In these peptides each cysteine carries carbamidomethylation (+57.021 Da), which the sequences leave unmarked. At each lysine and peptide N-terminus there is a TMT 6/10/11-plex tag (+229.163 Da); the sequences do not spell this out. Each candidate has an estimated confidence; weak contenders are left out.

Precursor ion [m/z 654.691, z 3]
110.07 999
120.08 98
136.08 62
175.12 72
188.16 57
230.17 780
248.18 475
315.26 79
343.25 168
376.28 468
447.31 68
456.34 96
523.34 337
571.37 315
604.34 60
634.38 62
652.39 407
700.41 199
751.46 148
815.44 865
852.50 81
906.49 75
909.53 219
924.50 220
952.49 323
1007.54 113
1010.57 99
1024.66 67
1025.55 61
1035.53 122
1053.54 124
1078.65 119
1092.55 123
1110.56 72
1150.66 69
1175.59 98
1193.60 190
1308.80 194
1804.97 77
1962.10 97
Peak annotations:
110.07,imm H
120.08,imm F
230.17,cleaved tag
315.26,a1
343.25,b1
376.28,y1
456.34,b2
523.34,y2
571.37,b3
634.38,y3-H2O
652.39,y3
700.41,b4
751.46,y4
815.44,b5
852.50,y5
909.53,y6
924.50,a6
952.49,b6
1010.57,y7
1025.55,a7
1035.53,b7-H2O
1053.54,b7
1092.55,b8-H2O
1110.56,b8
1193.60,b9-H2O
Interpretation: LLDEDHTGTVEFK
How sure: 0.99
Modified residues: only the fixed ones
Calculated monoisotopic mass: 1961.0512 Da
Bond coverage: 12 of 12
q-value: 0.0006
Species: Homo sapiens
Order not shown by the fragments: none

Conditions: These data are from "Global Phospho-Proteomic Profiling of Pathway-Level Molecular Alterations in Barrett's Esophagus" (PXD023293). Organism of origin: Homo sapiens. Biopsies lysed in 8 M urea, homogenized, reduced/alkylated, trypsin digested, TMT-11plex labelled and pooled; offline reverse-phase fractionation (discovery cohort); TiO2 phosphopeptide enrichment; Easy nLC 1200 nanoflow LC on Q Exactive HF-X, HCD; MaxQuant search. Sample details: material: esophageal biopsy; multiplexed: Barrett's esophagus, paired adjacent normal and non-Barrett's control biopsies. The digest was prepared with trypsin. The experiment used Q Exactive HF-X as its mass spectrometer. The software merged each recognised isotope cluster into one peak at charge 1.